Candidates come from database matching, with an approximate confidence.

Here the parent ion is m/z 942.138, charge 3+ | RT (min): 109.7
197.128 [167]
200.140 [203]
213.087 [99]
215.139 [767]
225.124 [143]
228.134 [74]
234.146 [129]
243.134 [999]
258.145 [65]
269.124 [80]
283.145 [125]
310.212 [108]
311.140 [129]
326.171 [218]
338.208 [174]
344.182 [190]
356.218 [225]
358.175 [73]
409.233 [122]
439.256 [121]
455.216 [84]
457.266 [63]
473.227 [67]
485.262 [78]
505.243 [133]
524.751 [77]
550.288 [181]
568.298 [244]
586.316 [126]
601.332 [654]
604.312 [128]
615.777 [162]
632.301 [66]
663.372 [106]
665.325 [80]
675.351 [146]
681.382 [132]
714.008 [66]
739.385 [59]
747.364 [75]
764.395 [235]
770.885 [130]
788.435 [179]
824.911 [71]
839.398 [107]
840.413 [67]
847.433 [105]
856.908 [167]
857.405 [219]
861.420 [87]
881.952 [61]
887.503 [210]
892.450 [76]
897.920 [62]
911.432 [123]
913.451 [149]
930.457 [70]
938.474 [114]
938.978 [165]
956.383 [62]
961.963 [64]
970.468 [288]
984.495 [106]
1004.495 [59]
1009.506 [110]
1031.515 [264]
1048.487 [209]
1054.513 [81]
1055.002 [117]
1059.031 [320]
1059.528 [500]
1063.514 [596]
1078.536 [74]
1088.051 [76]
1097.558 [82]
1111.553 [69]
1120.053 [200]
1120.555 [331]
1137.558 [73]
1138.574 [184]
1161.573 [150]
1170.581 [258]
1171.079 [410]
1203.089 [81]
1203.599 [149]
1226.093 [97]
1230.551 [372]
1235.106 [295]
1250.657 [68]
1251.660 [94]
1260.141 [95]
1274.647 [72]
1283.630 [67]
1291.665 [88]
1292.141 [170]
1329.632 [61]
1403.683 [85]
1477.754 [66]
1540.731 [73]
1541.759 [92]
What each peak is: 234.146 [y(2) +SK], 601.332 [y(6)], 764.395 [y(7) +Y], 911.432 [y(8) +M(+15.99)], 1048.487 [y(9) +H], 524.751 [y(9)^2+], 1161.573 [y(10) +L], 1274.647 [y(11) +L], 770.885 [y(13)^2+ +HE], 856.908 [y(15)^2+ +GD], 913.451 [y(16)^2+ +L], 970.468 [y(17)^2+ +N], 1063.514 [y(18)^2+ +W], 1120.053 [y(19)^2+ +L], 1170.581 [y(20)^2+ +T], 1235.106 [y(21)^2+ +E], 243.134 [b(2) +EL], 356.218 [b(3) +I], 485.262 [b(4) +E], 586.316 [b(5) +T], 747.364 [y(7)-17], 847.433 [y(8)-64], 984.495 [y(9)-64], 824.911 [y(15)-64^2+], 938.474 [y(17)-64^2+], 961.963 [y(17)-17^2+], 1031.515 [y(18)-64^2+], 1054.513 [y(18)-18^2+], 1055.002 [y(18)-17^2+], 1088.051 [y(19)-64^2+], 1111.553 [y(19)-17^2+], 1138.574 [y(20)-64^2+], 1226.093 [y(21)-18^2+], 225.124 [b(2)-18], 338.208 [b(3)-18], 568.298 [b(5)-18], 681.382 [b(6)-18], 215.139 [a(2)], 457.266 [a(4)], 200.140 [int(NL-28)], 228.134 [int(NL)], 269.124 [int(PGN)], 326.171 [int(IET-18)], 344.182 [int(IET)], 358.175 [int(GNVS)], 857.405 [y(15)^2+ isotope], 938.978 [y(17)-64^2+ isotope], 1120.555 [y(19)^2+ isotope], 1171.079 [y(20)^2+ isotope]
Putative peptide: ELIETLWNLGDHELLHM(+15.99)YPGNVSK
Probability correct: 0.99
Close rivals: nothing close
PTMs: oxidation on M17; Protein: DNA polymerase subunit gamma-2 (POLG2, Q9UHN1); Organism: Homo sapiens; Measured neutral mass: 2823.392 Da; Order not shown by the fragments: E1-L2, G10-D11, H12-E13, P19-V22, S23-K24

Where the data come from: The material is from Homo sapiens. Experimental condition: method: label-free. Digest: trypsin. Ion dissociation was performed by HCD.